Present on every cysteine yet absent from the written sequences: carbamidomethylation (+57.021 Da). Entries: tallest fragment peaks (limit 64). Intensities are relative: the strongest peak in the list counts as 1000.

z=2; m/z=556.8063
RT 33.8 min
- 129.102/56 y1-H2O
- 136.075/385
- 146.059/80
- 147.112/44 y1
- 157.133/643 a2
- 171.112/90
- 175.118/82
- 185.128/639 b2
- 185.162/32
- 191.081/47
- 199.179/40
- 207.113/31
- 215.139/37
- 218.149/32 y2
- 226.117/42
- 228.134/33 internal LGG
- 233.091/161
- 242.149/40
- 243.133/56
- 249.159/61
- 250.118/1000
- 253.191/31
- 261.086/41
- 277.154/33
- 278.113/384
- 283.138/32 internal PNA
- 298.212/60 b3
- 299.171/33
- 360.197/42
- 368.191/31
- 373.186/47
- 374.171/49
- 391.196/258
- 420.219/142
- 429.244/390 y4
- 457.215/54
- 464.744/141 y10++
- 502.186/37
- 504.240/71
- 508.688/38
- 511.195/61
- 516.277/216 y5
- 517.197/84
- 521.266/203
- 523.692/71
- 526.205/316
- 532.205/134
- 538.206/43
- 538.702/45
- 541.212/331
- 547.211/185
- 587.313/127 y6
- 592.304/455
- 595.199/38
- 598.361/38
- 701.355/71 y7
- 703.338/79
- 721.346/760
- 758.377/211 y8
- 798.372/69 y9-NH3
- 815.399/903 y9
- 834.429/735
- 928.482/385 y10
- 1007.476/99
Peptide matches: {"ALLGGNASPNAK": "99%"}
Modifications: none
Calculated mass: 1111.5986 Da
Bonds covered: 9 of 11
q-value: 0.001
Protein: Uncharacterized protein (AXG93_1130s1180, A0A176VIV8)
Species: Marchantia polymorpha
Precursor neutral mass: 1111.598 Da
Termini: one end was not made by the enzyme
Order not shown by the fragments: A1-L2, P9-N10

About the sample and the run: The sample was prepared from Marchantia polymorpha. Digest: trypsin. The mass spectrometer used was Q Exactive Plus, with HCD as the fragmentation method.